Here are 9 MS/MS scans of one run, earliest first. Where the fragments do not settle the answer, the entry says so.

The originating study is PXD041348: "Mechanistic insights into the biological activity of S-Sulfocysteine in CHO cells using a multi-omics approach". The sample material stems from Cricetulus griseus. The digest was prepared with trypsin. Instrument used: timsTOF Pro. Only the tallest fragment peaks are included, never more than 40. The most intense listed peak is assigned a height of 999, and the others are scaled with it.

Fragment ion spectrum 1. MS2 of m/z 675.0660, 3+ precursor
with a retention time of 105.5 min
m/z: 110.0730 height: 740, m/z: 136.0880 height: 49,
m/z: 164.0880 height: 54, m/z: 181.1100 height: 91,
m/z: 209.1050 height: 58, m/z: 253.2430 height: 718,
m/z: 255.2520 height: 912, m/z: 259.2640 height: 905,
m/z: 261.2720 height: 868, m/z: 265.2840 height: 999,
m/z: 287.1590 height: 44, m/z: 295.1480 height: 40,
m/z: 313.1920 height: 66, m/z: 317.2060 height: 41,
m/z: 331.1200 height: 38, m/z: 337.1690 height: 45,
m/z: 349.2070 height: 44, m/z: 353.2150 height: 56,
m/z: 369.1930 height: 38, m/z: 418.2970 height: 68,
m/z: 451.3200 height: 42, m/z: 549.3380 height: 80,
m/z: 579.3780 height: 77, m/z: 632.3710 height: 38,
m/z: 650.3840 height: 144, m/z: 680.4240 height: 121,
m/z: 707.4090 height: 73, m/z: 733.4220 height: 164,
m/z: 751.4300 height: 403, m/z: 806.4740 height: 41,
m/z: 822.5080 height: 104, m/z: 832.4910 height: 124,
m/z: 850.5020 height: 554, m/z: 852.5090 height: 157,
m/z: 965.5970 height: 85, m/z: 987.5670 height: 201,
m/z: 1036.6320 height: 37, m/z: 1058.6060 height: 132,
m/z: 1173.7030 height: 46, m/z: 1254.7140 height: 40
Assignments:
451.3200 → y1 +K(tmtpro)
579.3780 → y2 +Q
680.4240 → y3 +T
852.5090 → y5 +TA
965.5970 → y6 +I
1036.6320 → y7 +A
1173.7030 → y8 +H
418.2970 → b1 +(tmtpro)-L
549.3380 → b2 +M
650.3840 → b3 +T
751.4300 → b4 +T
850.5020 → b5 +V
987.5670 → b6 +H
1058.6060 → b7 +A
632.3710 → b3-H2O
733.4220 → b4-H2O
832.4910 → b5-H2O
1254.7140 → b9-H2O
822.5080 → a5
110.0730 → imm(H)
First choice: (tmtpro)-LMTTVHAITATQK(tmtpro)
Confidence in the match: confident
Modifications: a TMTpro tag on the N-terminus and a TMTpro tag on K13; Precursor error: -1.5 ppm; Termini: one end was not made by the enzyme

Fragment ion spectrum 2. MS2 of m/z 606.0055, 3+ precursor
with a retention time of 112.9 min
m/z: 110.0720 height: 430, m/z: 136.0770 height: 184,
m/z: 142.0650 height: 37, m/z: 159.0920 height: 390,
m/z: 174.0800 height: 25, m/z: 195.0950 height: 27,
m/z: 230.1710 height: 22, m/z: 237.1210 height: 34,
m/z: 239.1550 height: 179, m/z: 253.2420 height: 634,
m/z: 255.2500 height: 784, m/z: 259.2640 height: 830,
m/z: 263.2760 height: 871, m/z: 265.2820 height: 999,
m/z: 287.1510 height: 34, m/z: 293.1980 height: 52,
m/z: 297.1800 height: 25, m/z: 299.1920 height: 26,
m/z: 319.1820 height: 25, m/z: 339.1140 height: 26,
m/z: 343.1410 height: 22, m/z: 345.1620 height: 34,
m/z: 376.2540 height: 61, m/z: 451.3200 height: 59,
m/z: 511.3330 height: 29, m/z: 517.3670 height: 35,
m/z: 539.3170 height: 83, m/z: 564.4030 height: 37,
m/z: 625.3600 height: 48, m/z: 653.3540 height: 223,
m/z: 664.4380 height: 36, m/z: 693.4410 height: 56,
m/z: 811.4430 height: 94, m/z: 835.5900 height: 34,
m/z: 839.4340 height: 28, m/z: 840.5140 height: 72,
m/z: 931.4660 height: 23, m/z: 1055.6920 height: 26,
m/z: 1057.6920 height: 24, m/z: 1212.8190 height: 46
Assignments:
451.3200 → y1 +K(tmtpro)
564.4030 → y2 +L
693.4410 → y3 +E
840.5140 → y4 +F
376.2540 → b1 +(tmtpro)-A
539.3170 → b2 +Y
653.3540 → b3 +N
839.4340 → b4 +W
625.3600 → a3
811.4430 → a4
110.0720 → imm(H)
136.0770 → imm(Y)
159.0920 → imm(W)
First choice: (tmtpro)-AYNWHFELK(tmtpro)
Confidence in the match: confident
Modifications: a TMTpro tag on the N-terminus and a TMTpro tag on K9; Precursor error: -1.0 ppm; Termini: one end was not made by the enzyme

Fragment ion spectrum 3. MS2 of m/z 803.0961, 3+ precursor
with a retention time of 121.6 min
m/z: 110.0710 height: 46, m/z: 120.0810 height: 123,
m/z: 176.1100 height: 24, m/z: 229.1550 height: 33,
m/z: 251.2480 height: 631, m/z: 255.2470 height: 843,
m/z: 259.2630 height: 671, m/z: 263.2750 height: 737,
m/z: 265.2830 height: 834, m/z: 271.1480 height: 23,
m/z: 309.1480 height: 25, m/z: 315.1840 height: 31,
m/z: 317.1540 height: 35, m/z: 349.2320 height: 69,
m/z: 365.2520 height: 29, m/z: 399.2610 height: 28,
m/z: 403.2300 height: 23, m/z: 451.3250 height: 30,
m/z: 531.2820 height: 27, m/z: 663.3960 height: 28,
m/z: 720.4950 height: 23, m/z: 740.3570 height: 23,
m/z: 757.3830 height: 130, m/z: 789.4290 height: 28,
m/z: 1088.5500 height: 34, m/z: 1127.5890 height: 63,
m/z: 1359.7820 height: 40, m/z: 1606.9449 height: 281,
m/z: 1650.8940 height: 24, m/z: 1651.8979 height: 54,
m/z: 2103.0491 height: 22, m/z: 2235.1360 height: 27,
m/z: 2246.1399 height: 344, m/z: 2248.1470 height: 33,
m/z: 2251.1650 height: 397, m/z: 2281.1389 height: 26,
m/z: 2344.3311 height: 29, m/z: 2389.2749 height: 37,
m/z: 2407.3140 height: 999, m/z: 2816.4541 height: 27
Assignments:
403.2300 → y3 +VER
531.2820 → y4 +Q
757.3830 → y6 +PE
1359.7820 → y9 +GLK(tmtpro)
1650.8940 → b9
740.3570 → y6-NH3
120.0810 → imm(F)
First choice: (tmtpro)-GMFC(cam)FTGLK(tmtpro)PEQVER
Confidence in the match: fairly confident
Modifications: a TMTpro tag on the N-terminus, carbamidomethylation on C4 and a TMTpro tag on K9; Precursor error: -0.8 ppm; Termini: one end was not made by the enzyme

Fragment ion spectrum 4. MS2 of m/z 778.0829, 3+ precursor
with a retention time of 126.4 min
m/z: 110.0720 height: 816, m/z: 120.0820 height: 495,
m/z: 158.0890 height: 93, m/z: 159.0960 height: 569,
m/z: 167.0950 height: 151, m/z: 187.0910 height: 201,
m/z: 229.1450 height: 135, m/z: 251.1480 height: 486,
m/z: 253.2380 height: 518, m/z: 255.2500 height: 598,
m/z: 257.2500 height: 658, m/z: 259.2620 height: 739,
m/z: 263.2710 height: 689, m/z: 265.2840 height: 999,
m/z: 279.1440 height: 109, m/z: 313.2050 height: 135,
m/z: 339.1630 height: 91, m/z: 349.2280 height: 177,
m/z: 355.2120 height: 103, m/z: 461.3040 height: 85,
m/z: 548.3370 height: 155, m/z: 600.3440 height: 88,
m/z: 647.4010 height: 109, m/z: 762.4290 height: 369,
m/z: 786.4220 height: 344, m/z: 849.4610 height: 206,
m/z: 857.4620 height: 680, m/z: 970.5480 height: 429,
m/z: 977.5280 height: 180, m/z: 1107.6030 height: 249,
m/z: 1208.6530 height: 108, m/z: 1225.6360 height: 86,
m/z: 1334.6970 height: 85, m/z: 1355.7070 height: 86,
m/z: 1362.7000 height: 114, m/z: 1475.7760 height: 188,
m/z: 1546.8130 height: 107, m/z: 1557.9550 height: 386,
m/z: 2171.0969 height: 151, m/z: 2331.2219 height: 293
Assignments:
600.3440 → y5
786.4220 → y6 +W
857.4620 → y7 +A
970.5480 → y8 +L
1107.6030 → y9 +H
1208.6530 → y10 +T
1355.7070 → y11 +F
461.3040 → b2 +(tmtpro)-GV
548.3370 → b3 +S
647.4010 → b4 +V
762.4290 → b5 +D
849.4610 → b6 +S
977.5280 → b7 +Q
1225.6360 → b9 +FT
1362.7000 → b10 +H
1475.7760 → b11 +L
1546.8130 → b12 +A
355.2120 → y3-H2O
1334.6970 → a10
251.1480 → internal HL
110.0720 → imm(H)
120.0820 → imm(F)
First choice: (tmtpro)-GVSVDSQFTHLAWINTPR
Confidence in the match: confident
Modifications: a TMTpro tag on the N-terminus; Precursor error: -1.2 ppm; Source protein: Peroxiredoxin-2 (PRDX2, Q8K3U7); Termini: one end was not made by the enzyme

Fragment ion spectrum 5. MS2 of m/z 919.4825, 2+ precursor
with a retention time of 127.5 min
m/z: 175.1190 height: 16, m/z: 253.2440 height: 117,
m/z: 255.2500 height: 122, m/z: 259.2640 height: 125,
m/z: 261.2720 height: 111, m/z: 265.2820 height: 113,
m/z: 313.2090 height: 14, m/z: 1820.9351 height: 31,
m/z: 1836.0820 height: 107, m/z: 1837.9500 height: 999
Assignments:
175.1190 → y1 +R
1837.9500 → parent
First choice: (tmtpro)-GGDIINALC(cam)FSPNR
Confidence in the match: tentative

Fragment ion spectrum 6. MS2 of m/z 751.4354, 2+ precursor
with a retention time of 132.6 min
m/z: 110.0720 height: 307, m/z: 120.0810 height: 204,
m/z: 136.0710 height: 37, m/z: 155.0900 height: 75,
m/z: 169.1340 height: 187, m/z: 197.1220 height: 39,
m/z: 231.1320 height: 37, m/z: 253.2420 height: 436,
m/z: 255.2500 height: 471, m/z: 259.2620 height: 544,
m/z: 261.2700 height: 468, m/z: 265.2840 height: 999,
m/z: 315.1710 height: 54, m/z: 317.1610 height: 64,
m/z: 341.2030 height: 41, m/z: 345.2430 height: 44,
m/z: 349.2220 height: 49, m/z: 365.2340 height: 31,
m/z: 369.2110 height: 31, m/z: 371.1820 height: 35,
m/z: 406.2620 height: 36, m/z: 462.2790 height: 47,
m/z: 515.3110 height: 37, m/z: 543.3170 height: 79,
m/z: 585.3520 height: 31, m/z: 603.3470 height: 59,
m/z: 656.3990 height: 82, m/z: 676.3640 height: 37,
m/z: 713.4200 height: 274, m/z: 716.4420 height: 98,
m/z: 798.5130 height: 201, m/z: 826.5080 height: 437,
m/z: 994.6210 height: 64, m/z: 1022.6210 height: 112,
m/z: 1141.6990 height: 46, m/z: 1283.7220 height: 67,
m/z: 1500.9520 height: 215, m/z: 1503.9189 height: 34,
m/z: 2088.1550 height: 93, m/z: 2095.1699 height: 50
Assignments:
676.3640 → y6
406.2620 → b1 +(tmtpro)-T
543.3170 → b2 +H
656.3990 → b3 +L
713.4200 → b4 +G
826.5080 → b5 +L
462.2790 → b6^2 +P
1022.6210 → b7 +V
585.3520 → b8^2 +F
1283.7220 → b9 +N
315.1710 → y3-H2O
798.5130 → a5
110.0720 → imm(H)
120.0810 → imm(F)
First choice: (tmtpro)-THLGLPVFNTV
Confidence in the match: confident
Modifications: a TMTpro tag on the N-terminus; Precursor error: -4.2 ppm; Source protein: Succinate--CoA ligase [ADP/GDP-forming] subunit alpha, mitochondrial (Suclg1, A0A8C2LLF2); Termini: one end was not made by the enzyme

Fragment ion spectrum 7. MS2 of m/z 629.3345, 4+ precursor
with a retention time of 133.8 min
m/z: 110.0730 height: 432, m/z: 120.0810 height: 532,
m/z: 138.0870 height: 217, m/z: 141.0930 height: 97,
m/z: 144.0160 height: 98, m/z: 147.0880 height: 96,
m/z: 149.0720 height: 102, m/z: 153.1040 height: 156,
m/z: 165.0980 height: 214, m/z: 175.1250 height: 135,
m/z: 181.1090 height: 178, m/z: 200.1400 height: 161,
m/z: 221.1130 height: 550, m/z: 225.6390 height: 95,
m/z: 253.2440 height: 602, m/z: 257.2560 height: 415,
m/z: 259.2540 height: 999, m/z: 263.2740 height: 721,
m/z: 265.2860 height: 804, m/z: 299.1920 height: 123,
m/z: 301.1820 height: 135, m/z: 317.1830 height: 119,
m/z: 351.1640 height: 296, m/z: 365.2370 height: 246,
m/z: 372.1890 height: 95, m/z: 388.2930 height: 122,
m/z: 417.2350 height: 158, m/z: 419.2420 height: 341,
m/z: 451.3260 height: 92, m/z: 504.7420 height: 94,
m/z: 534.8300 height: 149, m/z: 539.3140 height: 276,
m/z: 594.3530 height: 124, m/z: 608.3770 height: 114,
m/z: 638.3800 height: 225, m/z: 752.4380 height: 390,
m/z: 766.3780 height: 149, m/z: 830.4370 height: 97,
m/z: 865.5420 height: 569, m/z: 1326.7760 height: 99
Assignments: no ion series assigned
First choice: unassigned

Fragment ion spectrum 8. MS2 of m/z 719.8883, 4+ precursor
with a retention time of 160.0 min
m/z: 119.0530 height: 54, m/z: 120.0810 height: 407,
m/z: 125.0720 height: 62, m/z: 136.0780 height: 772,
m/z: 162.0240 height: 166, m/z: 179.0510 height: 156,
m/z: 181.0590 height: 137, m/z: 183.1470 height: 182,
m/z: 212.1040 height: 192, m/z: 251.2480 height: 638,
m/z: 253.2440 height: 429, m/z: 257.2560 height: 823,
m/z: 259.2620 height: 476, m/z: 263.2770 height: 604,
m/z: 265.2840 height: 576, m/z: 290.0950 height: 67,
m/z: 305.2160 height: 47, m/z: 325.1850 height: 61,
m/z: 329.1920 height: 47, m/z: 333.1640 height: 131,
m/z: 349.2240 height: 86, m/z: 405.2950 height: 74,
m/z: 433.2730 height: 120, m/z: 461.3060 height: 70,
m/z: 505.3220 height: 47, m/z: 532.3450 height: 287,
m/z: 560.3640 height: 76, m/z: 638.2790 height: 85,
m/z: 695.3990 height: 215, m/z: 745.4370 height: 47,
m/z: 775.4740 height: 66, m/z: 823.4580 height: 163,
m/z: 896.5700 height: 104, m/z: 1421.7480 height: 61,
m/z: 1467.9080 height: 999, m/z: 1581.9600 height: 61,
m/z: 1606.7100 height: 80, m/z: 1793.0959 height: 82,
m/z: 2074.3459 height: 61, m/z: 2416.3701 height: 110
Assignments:
179.0510 → y1 +C(cam)
433.2730 → b1 +(tmtpro)-Q
532.3450 → b2 +V
695.3990 → b3 +Y
823.4580 → b4 +Q
1467.9080 → b7 +IVK(tmtpro)
896.5700 → b10^2 +PLN
325.1850 → internal PLN
120.0810 → imm(F)
136.0780 → imm(Y)
305.2160 → intact tag
First choice: (tmtpro)-QVYQIVK(tmtpro)PLNPNFC(cam)FLQC(cam)
Confidence in the match: leaning

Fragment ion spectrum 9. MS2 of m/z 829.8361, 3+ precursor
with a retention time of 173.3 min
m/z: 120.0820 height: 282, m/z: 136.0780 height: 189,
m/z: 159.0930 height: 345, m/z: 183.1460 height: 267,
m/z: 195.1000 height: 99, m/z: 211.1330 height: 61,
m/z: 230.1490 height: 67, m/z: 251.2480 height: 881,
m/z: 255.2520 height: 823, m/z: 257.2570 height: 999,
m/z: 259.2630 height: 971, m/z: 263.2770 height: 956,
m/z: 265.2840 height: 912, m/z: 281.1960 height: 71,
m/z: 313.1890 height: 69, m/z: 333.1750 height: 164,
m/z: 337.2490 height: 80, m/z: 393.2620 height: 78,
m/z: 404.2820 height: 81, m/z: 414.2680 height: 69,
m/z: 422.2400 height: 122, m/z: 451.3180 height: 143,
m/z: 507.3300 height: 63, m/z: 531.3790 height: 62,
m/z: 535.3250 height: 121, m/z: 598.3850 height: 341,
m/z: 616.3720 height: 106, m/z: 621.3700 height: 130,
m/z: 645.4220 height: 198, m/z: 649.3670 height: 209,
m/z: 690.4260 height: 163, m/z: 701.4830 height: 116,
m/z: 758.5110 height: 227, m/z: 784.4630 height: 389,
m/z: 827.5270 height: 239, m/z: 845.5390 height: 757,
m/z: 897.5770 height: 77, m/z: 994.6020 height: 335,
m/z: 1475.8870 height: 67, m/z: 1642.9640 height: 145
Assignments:
451.3180 → y1 +K(tmtpro)
598.3850 → y2 +F
784.4630 → y3 +W
994.6020 → y5 +PL
1642.9640 → y11
531.3790 → b2 +(tmtpro)-IL
645.4220 → b3 +N
758.5110 → b4 +L
845.5390 → b5 +S
827.5270 → b5-H2O
1475.8870 → b11-H2O
422.2400 → internal PPLN
535.3250 → internal PPLNL
649.3670 → internal PPLNLN
120.0820 → imm(F)
159.0930 → imm(W)
First choice: (tmtpro)-ILNLSPPLNLNPLWFK(tmtpro)
Confidence in the match: confident
Modifications: a TMTpro tag on the N-terminus and a TMTpro tag on K16; Precursor error: -1.8 ppm; Termini: one end was not made by the enzyme